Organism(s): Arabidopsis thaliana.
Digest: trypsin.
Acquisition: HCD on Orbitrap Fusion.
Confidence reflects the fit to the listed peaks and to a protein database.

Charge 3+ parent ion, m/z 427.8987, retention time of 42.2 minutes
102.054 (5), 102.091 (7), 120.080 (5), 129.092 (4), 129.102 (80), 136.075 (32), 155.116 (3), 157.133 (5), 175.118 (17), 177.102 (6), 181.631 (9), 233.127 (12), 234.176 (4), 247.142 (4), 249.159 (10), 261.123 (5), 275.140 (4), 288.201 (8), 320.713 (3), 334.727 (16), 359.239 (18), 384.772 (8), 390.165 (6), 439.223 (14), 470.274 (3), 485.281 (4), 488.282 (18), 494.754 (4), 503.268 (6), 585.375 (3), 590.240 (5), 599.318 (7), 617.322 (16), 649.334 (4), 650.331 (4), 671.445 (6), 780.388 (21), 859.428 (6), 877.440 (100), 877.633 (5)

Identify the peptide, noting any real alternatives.
- LYKPYEEAIR - near certain, 99%

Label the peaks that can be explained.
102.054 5 imm E
102.091 7 n/a
120.080 5 n/a
129.092 4 n/a
129.102 80 n/a
136.075 32 imm Y
155.116 3 n/a
157.133 5 n/a
175.118 17 y(1)
177.102 6 n/a
181.631 9 n/a
233.127 12 int PY-CO
234.176 4 n/a
247.142 4 n/a
249.159 10 a(2)
261.123 5 int PY
275.140 4 n/a
288.201 8 y(2)
320.713 3 n/a
334.727 16 n/a
359.239 18 y(3)
384.772 8 n/a
390.165 6 int PYE
439.223 14 y(7)^2+
470.274 3 y(4)-H2O
485.281 4 b(4)-NH3
488.282 18 y(4)
494.754 4 y(8)-NH3^2+
503.268 6 y(8)^2+
585.375 3 n/a
590.240 5 int PYEEA
599.318 7 y(5)-H2O
617.322 16 y(5)
649.334 4 n/a
650.331 4 n/a
671.445 6 n/a
780.388 21 y(6)
859.428 6 y(7)-H2O
877.440 100 y(7)
877.633 5 n/a

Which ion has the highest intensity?
m/z 877.440 = y(7); the last 7 residues (PYEEAIR), charge 1+.

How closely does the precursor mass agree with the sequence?
That is an error of -1.7 ppm, since the calculated m/z is 427.8994.

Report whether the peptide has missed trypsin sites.
None were missed.

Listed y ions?
y1, y2, y3, y4, y5, y6, y7 and y8.